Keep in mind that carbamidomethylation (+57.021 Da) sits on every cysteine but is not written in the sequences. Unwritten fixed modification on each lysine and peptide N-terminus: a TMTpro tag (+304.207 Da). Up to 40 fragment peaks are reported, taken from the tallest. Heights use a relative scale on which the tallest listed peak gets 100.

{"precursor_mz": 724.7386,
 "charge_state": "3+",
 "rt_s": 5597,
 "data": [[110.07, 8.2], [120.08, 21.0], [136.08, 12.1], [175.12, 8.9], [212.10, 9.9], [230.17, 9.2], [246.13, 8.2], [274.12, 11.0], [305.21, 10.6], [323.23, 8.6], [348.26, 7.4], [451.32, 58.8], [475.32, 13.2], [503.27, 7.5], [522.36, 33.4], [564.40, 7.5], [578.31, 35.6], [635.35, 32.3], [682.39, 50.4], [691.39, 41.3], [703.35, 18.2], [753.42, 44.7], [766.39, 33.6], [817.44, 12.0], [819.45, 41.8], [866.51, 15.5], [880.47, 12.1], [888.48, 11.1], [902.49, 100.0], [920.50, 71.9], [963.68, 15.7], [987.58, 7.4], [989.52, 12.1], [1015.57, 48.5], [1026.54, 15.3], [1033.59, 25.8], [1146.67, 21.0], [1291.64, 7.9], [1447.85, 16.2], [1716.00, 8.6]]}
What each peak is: y1 = 451.32, y2 = 522.36, y3 = 682.39, y4 = 753.42, y5 = 866.51, y6 = 1026.54, b3 = 578.31, b4 = 691.39, b5 = 819.45, b6 = 920.50, b7 = 1033.59, b8 = 1146.67, b6-18 = 902.49, b7-18 = 1015.57, int LC-28 = 246.13, int LC = 274.12, tag ion = 305.21
Best match: TGDLQTILCLACAK
ID confidence: very high
Modifications: only the fixed ones; Monoisotopic mass: 2171.1939 Da; Matched intensity: 68%; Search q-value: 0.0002; Order not fixed by the main ion series: T1-D3
Probably co-isolated: AVCMLSNTTAIAEAWAR, charge 3, m/z 723.71; its peaks: y1 = 175.12, b2 = 475.32, y4 = 503.27, b3 = 635.35, y6 = 703.35, b4 = 766.39

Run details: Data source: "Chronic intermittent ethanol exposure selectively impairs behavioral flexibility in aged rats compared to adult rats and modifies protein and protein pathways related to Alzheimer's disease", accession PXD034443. This one is from Rattus norvegicus. Sample details: material: hippocampus; time: young adult (8 weeks old at start); tmt mix: ethanol gavage and water gavage rats; fraction: 16. Proteins were cut into peptides with trypsin. Tandem mass spectra were obtained on Q Exactive HF.